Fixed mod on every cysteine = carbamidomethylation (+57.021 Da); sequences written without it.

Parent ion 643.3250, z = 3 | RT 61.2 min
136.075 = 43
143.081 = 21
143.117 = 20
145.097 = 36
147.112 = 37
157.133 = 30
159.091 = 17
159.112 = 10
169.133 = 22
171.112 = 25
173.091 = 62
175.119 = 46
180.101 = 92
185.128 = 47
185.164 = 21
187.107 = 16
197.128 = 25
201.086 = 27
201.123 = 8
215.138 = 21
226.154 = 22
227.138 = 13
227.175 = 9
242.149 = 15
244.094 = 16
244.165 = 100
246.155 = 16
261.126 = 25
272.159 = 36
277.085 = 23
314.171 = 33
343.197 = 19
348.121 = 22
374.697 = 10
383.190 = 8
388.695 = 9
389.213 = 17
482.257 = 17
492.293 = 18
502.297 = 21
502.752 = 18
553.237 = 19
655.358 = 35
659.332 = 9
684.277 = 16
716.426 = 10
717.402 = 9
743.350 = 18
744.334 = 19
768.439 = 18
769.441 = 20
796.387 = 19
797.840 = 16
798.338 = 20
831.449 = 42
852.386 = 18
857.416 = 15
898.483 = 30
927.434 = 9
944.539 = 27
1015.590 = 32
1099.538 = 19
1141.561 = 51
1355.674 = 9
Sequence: IM(ox)EALSVLQMHSDNVPK (prob. 0.90)
Intensity explained: 17%; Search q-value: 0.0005; Species: Phaeocystis antarctica
Peak identities: [(147.112, "y1"), (244.165, "y2"), (659.332, "y6"), (796.387, "y7"), (927.434, "y8"), (261.126, "b2"), (226.154, "y2-H2O"), (227.138, "y2-NH3"), (197.128, "b2-CH4SO")]

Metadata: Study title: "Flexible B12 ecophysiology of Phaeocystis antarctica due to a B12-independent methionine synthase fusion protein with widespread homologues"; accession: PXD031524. Material from Phaeocystis antarctica was analysed. Digested with trypsin. Spectrometer: Q Exactive.